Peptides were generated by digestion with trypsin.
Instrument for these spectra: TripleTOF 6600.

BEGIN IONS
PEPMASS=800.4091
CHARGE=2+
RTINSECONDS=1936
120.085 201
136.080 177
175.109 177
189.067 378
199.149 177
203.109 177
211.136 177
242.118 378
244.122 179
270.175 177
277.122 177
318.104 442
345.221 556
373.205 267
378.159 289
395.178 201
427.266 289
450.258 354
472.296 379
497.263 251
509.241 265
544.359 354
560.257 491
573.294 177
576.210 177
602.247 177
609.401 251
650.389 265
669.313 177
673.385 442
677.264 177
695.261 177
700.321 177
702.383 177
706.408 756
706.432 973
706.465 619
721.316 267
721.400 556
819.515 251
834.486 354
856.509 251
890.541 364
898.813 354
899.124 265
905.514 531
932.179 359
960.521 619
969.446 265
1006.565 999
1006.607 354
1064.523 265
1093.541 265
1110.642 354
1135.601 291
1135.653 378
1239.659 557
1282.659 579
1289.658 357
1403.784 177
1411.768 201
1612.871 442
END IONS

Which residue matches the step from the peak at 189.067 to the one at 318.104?
The interval measures 129.037 and matches glutamate (E), residue mass 129.043.

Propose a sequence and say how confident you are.
MGEFETALASITTTK 0.90

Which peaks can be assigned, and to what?
189.07 b2, 318.10 b3, 450.26 y4, 576.21 b5-H2O, 677.26 b6-H2O, 695.26 b6, 721.40 y7, 834.49 y8, 905.51 y9, 1006.57 y10, 1135.60 y11, 1282.66 y12